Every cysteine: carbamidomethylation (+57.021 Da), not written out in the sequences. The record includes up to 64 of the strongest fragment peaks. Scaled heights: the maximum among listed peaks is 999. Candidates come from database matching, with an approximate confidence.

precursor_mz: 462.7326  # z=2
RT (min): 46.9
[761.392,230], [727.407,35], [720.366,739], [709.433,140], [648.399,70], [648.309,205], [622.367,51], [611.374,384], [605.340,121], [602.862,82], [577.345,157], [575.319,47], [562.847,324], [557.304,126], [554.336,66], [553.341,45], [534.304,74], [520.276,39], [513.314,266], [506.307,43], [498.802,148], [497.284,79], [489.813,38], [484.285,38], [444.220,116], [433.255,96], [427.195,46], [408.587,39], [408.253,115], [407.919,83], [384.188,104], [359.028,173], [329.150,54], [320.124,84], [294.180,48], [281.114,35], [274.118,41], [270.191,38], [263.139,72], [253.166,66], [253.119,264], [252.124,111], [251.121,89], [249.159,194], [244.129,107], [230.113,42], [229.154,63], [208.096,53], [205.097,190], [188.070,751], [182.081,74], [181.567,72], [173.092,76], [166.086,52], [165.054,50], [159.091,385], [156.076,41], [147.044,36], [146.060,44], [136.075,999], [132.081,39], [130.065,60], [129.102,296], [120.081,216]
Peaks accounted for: 205.097 -> y1 +W | 320.124 -> y2 +D | 648.309 -> y5 +RTA | 761.392 -> y6 +L | 433.255 -> b3 +YLR | 534.304 -> b4 +T | 605.340 -> b5 +A | 720.366 -> b6 +D | 249.159 -> a2 | 506.307 -> a4 | 577.345 -> a5 | 444.220 -> int RTAD | 136.075 -> Imm-Y | 159.091 -> Imm-W
Possible identities:
- YLRTADW (99%)
PTMs: none
Theoretical neutral mass: 923.4501 Da
Precursor error: +0.6 ppm
Species: Homo sapiens
Precursor neutral mass: 923.451 Da

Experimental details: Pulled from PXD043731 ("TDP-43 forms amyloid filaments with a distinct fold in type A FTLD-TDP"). organism=Homo sapiens. Enzyme used for proteolysis: chymotrypsin. Acquisition: HCD on Orbitrap Eclipse.